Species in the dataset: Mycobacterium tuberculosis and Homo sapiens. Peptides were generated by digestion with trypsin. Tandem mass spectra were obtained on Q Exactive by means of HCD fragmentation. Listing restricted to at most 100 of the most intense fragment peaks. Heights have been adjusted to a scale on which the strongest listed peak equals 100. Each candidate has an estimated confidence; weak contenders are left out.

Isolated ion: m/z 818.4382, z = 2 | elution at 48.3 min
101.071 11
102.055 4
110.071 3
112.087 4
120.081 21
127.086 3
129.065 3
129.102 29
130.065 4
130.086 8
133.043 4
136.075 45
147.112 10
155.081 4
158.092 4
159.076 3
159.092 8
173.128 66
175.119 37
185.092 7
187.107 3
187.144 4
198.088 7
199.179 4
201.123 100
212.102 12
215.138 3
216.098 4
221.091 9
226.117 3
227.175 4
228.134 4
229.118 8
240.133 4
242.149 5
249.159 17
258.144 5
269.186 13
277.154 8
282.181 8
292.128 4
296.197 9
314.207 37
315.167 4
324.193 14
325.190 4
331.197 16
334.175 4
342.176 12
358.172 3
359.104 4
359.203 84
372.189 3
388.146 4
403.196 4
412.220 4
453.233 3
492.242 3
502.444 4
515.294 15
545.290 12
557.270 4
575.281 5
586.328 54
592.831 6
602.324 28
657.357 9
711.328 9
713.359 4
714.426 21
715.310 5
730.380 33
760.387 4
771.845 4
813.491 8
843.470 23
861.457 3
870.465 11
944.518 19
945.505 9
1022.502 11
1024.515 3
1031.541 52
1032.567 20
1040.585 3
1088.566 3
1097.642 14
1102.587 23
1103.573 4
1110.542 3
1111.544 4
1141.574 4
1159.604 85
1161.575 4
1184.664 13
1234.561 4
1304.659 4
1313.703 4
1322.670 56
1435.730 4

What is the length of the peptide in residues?
Length: 16 residues.

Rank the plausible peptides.
- SLIYAASSLQSGVPSR (confidence 99%)

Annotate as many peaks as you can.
[(101.071, "immonium Q"), (112.087, "immonium R-NH3"), (136.075, "immonium Y"), (158.092, "y1-NH3"), (159.076, "int. AS"), (173.128, "a2"), (175.119, "y1"), (185.092, "int. PS"), (198.088, "int. QS-H2O"), (199.179, "int. LI-CO"), (201.123, "b2"), (216.098, "int. QS"), (227.175, "int. LI"), (242.149, "int. LQ"), (249.159, "int. IY-CO"), (277.154, "int. IY"), (296.197, "b3-H2O"), (314.207, "b3"), (342.176, "y3-NH3"), (359.203, "y3"), (372.189, "int. QSGV"), (515.294, "y5"), (602.324, "y6"), (713.359, "y7-NH3"), (730.380, "y7"), (843.470, "y8"), (1088.566, "y11"), (1103.573, "b11-H2O"), (1159.604, "y12"), (1161.575, "b12-NH3"), (1304.659, "y13-H2O"), (1322.670, "y13")]

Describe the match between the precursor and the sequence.
We calculate m/z 818.4387, so the error is -0.6 ppm.

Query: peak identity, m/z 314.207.
Assignment for m/z 314.207: b3, i.e. the first 3 residues (SLI), charge 1+.